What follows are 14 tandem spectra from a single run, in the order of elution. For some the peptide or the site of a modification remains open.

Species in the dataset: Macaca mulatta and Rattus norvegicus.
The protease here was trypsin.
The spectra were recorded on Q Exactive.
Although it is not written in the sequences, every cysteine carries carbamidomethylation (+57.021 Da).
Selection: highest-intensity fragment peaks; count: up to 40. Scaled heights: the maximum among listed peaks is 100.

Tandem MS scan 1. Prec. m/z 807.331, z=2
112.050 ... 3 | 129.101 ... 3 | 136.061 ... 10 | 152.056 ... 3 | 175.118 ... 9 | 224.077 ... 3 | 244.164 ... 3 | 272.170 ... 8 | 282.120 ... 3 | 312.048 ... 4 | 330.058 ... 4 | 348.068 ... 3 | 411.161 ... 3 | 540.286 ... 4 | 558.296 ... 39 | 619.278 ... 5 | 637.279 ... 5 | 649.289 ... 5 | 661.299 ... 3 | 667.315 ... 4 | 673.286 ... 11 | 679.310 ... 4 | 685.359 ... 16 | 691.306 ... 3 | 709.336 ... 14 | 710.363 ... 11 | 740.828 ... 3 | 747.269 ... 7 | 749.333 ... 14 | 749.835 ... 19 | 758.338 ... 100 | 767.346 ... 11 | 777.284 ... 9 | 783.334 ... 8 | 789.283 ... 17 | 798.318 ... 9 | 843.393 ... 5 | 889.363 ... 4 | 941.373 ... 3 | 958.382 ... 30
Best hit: SAGGREDSES[Phospho]PGTQR 90%
Peak identities:
| m/z | ion |
|---|---|
| 175.118 | y1 |
| 540.286 | y5-18 |
| 558.296 | y5 |
| 673.286 | b7 |
| 679.310 | y13-98^2 |
| 758.338 | precursor-98^2 |
| 798.318 | precursor-18^2 |
| 843.393 | y8-98 |
| 889.363 | b9 |
| 941.373 | y8 |
| 958.382 | b10-98 |

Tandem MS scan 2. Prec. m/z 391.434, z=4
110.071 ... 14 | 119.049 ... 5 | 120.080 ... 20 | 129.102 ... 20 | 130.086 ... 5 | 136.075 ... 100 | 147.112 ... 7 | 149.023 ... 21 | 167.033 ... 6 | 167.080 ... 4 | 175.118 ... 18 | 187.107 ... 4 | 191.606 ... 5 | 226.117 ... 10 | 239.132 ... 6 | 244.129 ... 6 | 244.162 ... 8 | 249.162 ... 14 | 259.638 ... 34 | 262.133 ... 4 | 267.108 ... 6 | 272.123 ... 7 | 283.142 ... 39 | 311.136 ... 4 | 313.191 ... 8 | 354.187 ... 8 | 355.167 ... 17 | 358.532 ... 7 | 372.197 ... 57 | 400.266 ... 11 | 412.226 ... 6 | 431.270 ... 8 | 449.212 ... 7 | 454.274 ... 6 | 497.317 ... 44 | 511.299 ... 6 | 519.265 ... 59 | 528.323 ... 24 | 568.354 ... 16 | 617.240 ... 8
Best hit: DKSPS[Phospho]EGDVAPPKR 50%; alternatively DKS[Phospho]PSEGDVAPPKR 40%
Peak identities for the leading candidate:
| m/z | ion |
|---|---|
| 175.118 | y1 |
| 226.117 | b2-18 |
| 244.129 | b2 |
| 249.162 | y4^2 |
| 272.123 | int GDV |
| 400.266 | y3 |
| 497.317 | y4 |
| 519.265 | y10-98^2 |
| 568.354 | y5 |

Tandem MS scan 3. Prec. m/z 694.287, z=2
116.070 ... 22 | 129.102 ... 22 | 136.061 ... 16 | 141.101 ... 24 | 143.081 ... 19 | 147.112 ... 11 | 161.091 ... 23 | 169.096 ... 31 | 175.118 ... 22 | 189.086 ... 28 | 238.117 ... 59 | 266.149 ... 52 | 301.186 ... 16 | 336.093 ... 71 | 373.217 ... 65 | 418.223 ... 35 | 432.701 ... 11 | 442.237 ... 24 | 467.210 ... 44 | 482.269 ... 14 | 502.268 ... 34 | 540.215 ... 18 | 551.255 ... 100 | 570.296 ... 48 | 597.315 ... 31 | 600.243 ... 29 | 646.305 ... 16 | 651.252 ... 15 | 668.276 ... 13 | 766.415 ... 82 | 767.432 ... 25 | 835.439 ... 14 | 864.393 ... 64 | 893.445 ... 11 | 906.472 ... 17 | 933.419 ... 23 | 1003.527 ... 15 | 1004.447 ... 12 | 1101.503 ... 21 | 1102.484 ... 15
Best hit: STPAS[Phospho]PVQS[Phospho]PTR 95%
Peak identities:
| m/z | ion |
|---|---|
| 141.101 | int PA-28 |
| 161.091 | a2 |
| 169.096 | int PA |
| 175.118 | y1 |
| 189.086 | b2 |
| 336.093 | int PAS[Phospho] |
| 373.217 | y3 |
| 432.701 | y7^2 |
| 442.237 | y4-98 |
| 467.210 | y8-98^2 |
| 540.215 | y4 |
| 551.255 | y10-98^2 |
| 570.296 | y5-98 |
| 600.243 | y10^2 |
| 651.252 | y5-17 |
| 668.276 | y5 |
| 766.415 | y7-98 |
| 864.393 | y7 |
| 933.419 | y8-98 |
| 1004.447 | y9-98 |
| 1101.503 | y10-98 |

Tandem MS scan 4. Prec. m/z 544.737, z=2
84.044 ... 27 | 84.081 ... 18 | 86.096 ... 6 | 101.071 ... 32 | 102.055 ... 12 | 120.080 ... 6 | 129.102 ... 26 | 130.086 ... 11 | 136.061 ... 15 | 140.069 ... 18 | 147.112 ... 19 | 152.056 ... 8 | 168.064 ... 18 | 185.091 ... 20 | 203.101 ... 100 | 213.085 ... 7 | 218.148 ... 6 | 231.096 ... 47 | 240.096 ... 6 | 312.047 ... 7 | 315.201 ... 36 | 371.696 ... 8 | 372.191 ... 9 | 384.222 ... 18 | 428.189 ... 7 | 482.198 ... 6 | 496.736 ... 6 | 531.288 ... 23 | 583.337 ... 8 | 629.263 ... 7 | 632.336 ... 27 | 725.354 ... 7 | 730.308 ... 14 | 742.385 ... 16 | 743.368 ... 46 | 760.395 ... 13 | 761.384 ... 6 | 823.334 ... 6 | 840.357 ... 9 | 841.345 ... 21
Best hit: TEQTFS[Phospho]PAK 99%
Peak identities:
| m/z | ion |
|---|---|
| 84.044 | imm(E-18) |
| 84.081 | imm(K-17) |
| 101.071 | imm(Q) |
| 102.055 | imm(E) |
| 120.080 | imm(F) |
| 129.102 | y1-18 |
| 130.086 | y1-17 |
| 147.112 | y1 |
| 203.101 | a2 |
| 213.085 | b2-18 |
| 218.148 | y2 |
| 231.096 | b2 |
| 315.201 | y3 |
| 384.222 | y4-98 |
| 482.198 | y4 |
| 531.288 | y5-98 |
| 629.263 | y5 |
| 632.336 | y6-98 |
| 730.308 | y6 |
| 760.395 | y7-98 |
| 840.357 | y7-18 |
| 841.345 | y7-17 |

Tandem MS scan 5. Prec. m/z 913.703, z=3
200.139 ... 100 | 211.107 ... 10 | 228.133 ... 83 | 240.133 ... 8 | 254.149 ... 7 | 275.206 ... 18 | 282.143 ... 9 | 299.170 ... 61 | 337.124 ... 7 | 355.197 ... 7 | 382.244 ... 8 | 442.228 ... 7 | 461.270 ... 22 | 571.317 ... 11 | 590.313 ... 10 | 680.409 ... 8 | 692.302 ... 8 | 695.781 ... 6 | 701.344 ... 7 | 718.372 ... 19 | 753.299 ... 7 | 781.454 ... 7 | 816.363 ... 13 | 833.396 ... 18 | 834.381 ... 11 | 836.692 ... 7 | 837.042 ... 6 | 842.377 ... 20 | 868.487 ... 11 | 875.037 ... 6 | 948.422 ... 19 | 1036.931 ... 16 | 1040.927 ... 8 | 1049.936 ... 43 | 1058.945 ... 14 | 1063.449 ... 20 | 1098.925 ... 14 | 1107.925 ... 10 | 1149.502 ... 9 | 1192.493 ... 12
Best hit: NLAKPGVTSTS[Phospho]DS[Phospho]EEDDDQEGEKK 55%; alternatively NLAKPGVTST[Phospho]SDS[Phospho]EEDDDQEGEKK 25%; alternatively NLAKPGVTS[Phospho]TSDS[Phospho]EEDDDQEGEKK 15%
Peak identities for the leading candidate:
| m/z | ion |
|---|---|
| 200.139 | a2 |
| 211.107 | b2-17 |
| 228.133 | b2 |
| 254.149 | b5-17^2 |
| 275.206 | y2 |
| 282.143 | b3-17 |
| 299.170 | b3 |
| 355.197 | int PGVT |
| 382.244 | int KPGV |
| 442.228 | int PGVTS |
| 461.270 | y4 |
| 590.313 | y5 |
| 680.409 | b7 |
| 695.781 | y12-98^2 |
| 701.344 | y6-17 |
| 718.372 | y6 |
| 753.299 | y13-98^2 |
| 781.454 | b8 |
| 816.363 | y7-17 |
| 833.396 | y7 |
| 868.487 | b9 |
| 948.422 | y8 |
| 1063.449 | y9 |
| 1107.925 | y20-98^2 |
| 1192.493 | y10 |

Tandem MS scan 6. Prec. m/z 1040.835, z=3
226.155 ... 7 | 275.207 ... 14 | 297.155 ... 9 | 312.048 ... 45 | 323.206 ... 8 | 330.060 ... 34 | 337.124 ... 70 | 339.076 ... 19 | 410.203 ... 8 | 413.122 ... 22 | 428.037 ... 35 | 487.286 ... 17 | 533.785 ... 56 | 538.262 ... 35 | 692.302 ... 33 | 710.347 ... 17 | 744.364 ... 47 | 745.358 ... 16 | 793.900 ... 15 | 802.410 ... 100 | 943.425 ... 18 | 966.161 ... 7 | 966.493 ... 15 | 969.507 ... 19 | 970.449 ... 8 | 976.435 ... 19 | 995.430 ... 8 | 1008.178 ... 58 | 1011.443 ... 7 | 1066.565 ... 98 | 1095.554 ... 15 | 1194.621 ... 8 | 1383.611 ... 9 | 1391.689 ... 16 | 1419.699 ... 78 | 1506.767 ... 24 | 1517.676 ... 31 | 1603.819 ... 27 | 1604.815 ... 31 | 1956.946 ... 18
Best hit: GS[Phospho]PTPSGTRPTAGQAAPPSQQPPKPQEQSR 25%; alternatively GSPT[Phospho]PSGTRPTAGQAAPPSQQPPKPQEQSR 20%; alternatively GSPTPS[Phospho]GTRPTAGQAAPPSQQPPKPQEQSR 10%; alternatively another sequence or form 45%
Peak identities for the leading candidate:
| m/z | ion |
|---|---|
| 226.155 | int PK |
| 323.206 | int PPK |
| 410.203 | int PPSQ |
| 533.785 | y9^2 |
| 538.262 | int PPSQQ |
| 710.347 | b16-98^2 |
| 744.364 | y6 |
| 793.900 | y14-17^2 |
| 802.410 | y14^2 |
| 966.161 | y28^3 |
| 966.493 | y28^3 isotope |
| 969.507 | y8 |
| 1008.178 | precursor-98^3 |
| 1066.565 | y9 |
| 1194.621 | y10 |
| 1419.699 | b16-98 |
| 1506.767 | y13 |
| 1517.676 | b16 |
| 1603.819 | y14 |
| 1604.815 | y14 isotope |
| 1956.946 | b21-98 |

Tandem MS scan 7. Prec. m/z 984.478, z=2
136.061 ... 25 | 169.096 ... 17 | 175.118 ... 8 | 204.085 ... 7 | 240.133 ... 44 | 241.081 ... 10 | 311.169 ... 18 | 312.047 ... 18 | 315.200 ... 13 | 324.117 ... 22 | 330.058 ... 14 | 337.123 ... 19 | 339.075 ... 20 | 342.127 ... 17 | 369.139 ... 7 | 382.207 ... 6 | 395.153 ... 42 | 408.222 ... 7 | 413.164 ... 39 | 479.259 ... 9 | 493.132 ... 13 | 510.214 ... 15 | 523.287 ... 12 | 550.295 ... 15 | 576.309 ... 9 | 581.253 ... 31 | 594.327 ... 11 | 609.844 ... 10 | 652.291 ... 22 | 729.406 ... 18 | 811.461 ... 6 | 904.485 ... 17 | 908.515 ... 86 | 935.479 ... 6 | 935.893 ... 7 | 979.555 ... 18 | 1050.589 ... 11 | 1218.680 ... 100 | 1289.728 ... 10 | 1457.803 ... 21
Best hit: [Acetyl]-S[Phospho]ETAPAAPAAAPPAEKAPAK 95%; alternatively [Acetyl]-SET[Phospho]APAAPAAAPPAEKAPAK 5%
Peak identities for the leading candidate:
| m/z | ion |
|---|---|
| 169.096 | int AP |
| 240.133 | int APA |
| 241.081 | b2-98 |
| 311.169 | int APAA |
| 315.200 | y3 |
| 342.127 | b3-98 |
| 408.222 | int PAAPA |
| 413.164 | b4-98 |
| 479.259 | int PAAPAA |
| 493.132 | b4-18 |
| 510.214 | b5-98 |
| 523.287 | int PPAEK |
| 581.253 | b6-98 |
| 609.844 | y13^2 |
| 652.291 | b7-98 |
| 729.406 | y16^2 |
| 811.461 | y8 |
| 908.515 | y9 |
| 935.479 | precursor-98^2 |
| 979.555 | y10 |
| 1050.589 | y11 |
| 1218.680 | y13 |
| 1289.728 | y14 |
| 1457.803 | y16 |

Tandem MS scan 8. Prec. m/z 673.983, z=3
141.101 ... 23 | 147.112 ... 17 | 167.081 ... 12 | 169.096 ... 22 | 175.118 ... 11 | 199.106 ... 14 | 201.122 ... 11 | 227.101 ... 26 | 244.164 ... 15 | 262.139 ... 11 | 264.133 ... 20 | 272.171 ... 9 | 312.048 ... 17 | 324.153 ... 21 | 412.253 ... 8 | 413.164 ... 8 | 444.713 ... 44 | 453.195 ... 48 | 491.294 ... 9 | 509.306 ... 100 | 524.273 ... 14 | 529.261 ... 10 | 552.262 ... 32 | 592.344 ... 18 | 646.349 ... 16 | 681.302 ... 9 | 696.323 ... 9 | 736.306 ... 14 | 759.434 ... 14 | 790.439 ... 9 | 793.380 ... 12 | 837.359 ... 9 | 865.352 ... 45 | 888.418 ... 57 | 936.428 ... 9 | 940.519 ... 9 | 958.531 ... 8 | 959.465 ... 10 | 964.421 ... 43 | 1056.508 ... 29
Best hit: EGPEPPEEVPAPTT[Phospho]PPAPK 95%
Peak identities:
| m/z | ion |
|---|---|
| 141.101 | int PA-28 |
| 147.112 | y1 |
| 169.096 | int PA |
| 199.106 | int PT |
| 227.101 | int PE |
| 244.164 | y2 |
| 324.153 | int PEP |
| 412.253 | y4 |
| 413.164 | b4 |
| 444.713 | y8^2 |
| 453.195 | int EPPE |
| 509.306 | y5 |
| 552.262 | int PPEEV |
| 592.344 | y6-98 |
| 736.306 | b7 |
| 790.439 | y8-98 |
| 837.359 | a8 |
| 865.352 | b8 |
| 888.418 | y8 |
| 936.428 | a9 |
| 958.531 | y10-98 |
| 964.421 | b9 |
| 1056.508 | y10 |

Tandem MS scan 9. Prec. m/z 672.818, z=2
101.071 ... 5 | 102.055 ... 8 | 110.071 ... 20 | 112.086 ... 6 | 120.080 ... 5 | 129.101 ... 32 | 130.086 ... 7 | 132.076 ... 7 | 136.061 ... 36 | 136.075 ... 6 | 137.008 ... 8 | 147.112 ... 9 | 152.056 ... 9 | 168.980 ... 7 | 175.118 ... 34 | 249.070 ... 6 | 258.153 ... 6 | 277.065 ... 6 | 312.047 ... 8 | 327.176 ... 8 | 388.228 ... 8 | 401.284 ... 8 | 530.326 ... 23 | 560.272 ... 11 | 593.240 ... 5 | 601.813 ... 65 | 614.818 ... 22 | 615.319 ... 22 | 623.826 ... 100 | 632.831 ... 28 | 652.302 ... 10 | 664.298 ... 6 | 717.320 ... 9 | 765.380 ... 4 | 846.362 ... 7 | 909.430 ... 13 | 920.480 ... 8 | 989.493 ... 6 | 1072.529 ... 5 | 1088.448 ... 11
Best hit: RTS[Phospho]FQDELIR 98%
Peak identities:
| m/z | ion |
|---|---|
| 101.071 | imm(Q) |
| 102.055 | imm(E) |
| 112.086 | imm(R-17) |
| 120.080 | imm(F) |
| 175.118 | y1 |
| 258.153 | b2 |
| 327.176 | b3-98 |
| 401.284 | y3 |
| 530.326 | y4 |
| 623.826 | precursor-98^2 |
| 664.298 | precursor-17^2 |
| 717.320 | b6-98 |
| 846.362 | b7-98 |
| 920.480 | y7 |
| 989.493 | y8-98 |
| 1072.529 | b9-98 |

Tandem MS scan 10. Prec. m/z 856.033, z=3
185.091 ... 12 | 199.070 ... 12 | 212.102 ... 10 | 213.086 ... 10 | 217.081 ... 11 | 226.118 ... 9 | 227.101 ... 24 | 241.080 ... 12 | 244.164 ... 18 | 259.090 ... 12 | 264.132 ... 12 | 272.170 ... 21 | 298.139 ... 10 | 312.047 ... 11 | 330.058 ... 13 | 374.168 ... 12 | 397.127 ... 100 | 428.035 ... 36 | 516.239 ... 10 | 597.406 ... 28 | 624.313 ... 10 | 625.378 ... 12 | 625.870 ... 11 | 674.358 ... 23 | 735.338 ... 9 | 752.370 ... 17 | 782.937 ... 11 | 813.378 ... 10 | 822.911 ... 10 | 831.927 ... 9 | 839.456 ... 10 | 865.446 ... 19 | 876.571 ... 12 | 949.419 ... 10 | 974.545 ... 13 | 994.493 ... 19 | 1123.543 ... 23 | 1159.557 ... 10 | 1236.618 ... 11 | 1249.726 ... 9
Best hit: SPSSEETEAGS[Phospho]STLEELQENHPK 20%; alternatively SPSS[Phospho]EETEAGSSTLEELQENHPK 20%; alternatively SPS[Phospho]SEETEAGSSTLEELQENHPK 15%; alternatively SPSSEETEAGSS[Phospho]TLEELQENHPK 15%; alternatively another sequence or form 30%
Peak identities for the leading candidate:
| m/z | ion |
|---|---|
| 185.091 | b2 |
| 244.164 | y2 |
| 624.313 | y5 |
| 735.338 | y6-17 |
| 752.370 | y6 |
| 865.446 | y7 |
| 994.493 | y8 |
| 1123.543 | y9 |
| 1236.618 | y10 |

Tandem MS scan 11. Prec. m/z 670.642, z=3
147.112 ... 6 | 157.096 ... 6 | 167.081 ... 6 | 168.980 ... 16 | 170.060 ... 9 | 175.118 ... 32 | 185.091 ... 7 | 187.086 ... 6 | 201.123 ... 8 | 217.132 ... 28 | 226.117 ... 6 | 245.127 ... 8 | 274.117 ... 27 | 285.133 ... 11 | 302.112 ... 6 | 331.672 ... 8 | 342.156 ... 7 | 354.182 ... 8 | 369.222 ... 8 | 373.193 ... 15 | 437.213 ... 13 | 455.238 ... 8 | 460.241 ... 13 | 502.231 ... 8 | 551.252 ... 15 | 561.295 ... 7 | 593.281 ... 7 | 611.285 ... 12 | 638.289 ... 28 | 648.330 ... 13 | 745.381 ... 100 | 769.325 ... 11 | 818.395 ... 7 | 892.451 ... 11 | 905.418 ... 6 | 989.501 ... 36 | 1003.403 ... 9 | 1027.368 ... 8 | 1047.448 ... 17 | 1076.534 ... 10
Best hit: FHGLSS[Phospho]PQSPFPSTPTSR 75%; alternatively FHGLS[Phospho]SPQSPFPSTPTSR 20%
Peak identities for the leading candidate:
| m/z | ion |
|---|---|
| 157.096 | int SP-28 |
| 167.081 | int SP-18 |
| 175.118 | y1 |
| 185.091 | int SP |
| 201.123 | int LS |
| 226.117 | int PQ |
| 245.127 | y2-17 |
| 285.133 | b2 |
| 342.156 | b3 |
| 373.193 | y7^2 |
| 455.238 | b4 |
| 561.295 | y5 |
| 611.285 | b6-98 |
| 648.330 | y6 |
| 745.381 | y7 |
| 892.451 | y8 |
| 989.501 | y9 |
| 1003.403 | b9-18 |
| 1076.534 | y10 |

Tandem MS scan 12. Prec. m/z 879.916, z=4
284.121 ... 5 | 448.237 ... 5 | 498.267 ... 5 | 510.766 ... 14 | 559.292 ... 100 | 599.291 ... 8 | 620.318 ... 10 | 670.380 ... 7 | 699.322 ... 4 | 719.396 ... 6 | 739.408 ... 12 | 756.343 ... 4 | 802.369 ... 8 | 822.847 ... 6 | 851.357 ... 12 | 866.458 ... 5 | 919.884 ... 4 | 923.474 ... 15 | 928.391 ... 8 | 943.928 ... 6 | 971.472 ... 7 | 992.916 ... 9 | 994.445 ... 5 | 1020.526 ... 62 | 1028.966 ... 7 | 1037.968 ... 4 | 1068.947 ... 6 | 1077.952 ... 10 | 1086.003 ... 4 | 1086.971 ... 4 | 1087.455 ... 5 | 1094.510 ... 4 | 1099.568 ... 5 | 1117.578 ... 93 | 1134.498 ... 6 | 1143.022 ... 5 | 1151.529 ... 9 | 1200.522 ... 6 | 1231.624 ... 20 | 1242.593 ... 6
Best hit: KPSPFLS[Phospho]PSGDHEANGPGETSLNPPGFVTATAEK 75%; alternatively KPS[Phospho]PFLSPSGDHEANGPGETSLNPPGFVTATAEK 10%; alternatively another sequence or form 15%
Peak identities for the leading candidate:
| m/z | ion |
|---|---|
| 284.121 | int PGE |
| 448.237 | y4 |
| 498.267 | int PPGFV |
| 510.766 | y10^2 |
| 559.292 | y11^2 |
| 620.318 | y6 |
| 670.380 | b6 |
| 739.408 | b7-98 |
| 802.369 | b16-98^2 |
| 822.847 | b15^2 |
| 851.357 | b16^2 |
| 866.458 | y8 |
| 919.884 | b18-17^2 |
| 923.474 | y9 |
| 928.391 | b18^2 |
| 943.928 | b19-98^2 |
| 992.916 | b19^2 |
| 994.445 | b20-98^2 |
| 1020.526 | y10 |
| 1037.968 | b21-98^2 |
| 1077.952 | b21-18^2 |
| 1094.510 | b22-98^2 |
| 1099.568 | y11-18 |
| 1117.578 | y11 |
| 1134.498 | b22-18^2 |
| 1151.529 | b23-98^2 |
| 1200.522 | b23^2 |
| 1231.624 | y12 |

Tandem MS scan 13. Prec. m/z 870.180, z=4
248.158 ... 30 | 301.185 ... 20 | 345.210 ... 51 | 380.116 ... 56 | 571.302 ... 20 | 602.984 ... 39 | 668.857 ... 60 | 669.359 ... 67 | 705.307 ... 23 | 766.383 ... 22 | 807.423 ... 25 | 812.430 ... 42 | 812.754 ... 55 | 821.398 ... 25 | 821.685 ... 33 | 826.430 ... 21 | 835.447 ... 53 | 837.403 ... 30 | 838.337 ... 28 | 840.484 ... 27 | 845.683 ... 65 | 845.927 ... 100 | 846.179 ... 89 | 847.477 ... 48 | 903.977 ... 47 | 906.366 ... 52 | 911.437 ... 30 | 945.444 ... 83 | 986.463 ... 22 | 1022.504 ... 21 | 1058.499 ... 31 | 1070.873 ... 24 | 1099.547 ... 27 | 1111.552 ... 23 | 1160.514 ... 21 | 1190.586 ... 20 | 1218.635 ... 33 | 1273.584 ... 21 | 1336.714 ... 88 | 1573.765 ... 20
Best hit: VASLS[Phospho]PART[Phospho]PPASLYHGYLPENGVLRPEPTK 45%; alternatively VAS[Phospho]LS[Phospho]PARTPPASLYHGYLPENGVLRPEPTK 25%; alternatively VAS[Phospho]LSPART[Phospho]PPASLYHGYLPENGVLRPEPTK 10%; alternatively VASLS[Phospho]PARTPPAS[Phospho]LYHGYLPENGVLRPEPTK 5%; alternatively another sequence or form 15%
Peak identities for the leading candidate:
| m/z | ion |
|---|---|
| 248.158 | y2 |
| 345.210 | y3 |
| 571.302 | y5 |
| 602.984 | y16^3 |
| 668.857 | y12^2 |
| 669.359 | y12^2 isotope |
| 812.430 | y22^3 |
| 826.430 | y15-18^2 |
| 835.447 | y15^2 |
| 840.484 | y7 |
| 845.683 | precursor-98^4 |
| 845.927 | precursor-98^4 isotope |
| 846.179 | precursor-98^4 2nd isotope |
| 903.977 | y16^2 |
| 945.444 | b9-98 |
| 1022.504 | b19-98^2 |
| 1336.714 | y12 |
| 1573.765 | b15-98 |

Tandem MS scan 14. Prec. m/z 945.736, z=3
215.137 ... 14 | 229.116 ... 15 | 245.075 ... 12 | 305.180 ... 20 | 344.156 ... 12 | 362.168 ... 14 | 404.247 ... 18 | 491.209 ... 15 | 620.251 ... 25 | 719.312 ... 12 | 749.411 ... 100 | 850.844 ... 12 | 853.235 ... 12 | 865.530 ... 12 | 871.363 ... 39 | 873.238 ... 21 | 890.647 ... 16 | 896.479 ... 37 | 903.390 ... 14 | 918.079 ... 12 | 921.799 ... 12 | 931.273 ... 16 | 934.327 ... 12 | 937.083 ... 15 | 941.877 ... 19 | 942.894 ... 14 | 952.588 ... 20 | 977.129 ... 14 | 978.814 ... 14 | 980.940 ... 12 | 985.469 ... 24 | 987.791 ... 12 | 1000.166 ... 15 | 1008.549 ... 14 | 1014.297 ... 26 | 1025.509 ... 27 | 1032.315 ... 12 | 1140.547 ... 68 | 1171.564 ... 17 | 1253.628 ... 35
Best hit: ES[Phospho]ETFSDSS[Phospho]PIEIIDEFPTFVSAK 25%; alternatively ESET[Phospho]FSDSS[Phospho]PIEIIDEFPTFVSAK 15%; alternatively ESETFS[Phospho]DSS[Phospho]PIEIIDEFPTFVSAK 15%; alternatively ES[Phospho]ETFSDS[Phospho]SPIEIIDEFPTFVSAK 5%; alternatively another sequence or form 40%
Peak identities for the leading candidate:
| m/z | ion |
|---|---|
| 305.180 | y3 |
| 404.247 | y4 |
| 749.411 | y7 |
| 896.479 | y8 |
| 1032.315 | b9-98 |
| 1140.547 | y10 |
| 1253.628 | y11 |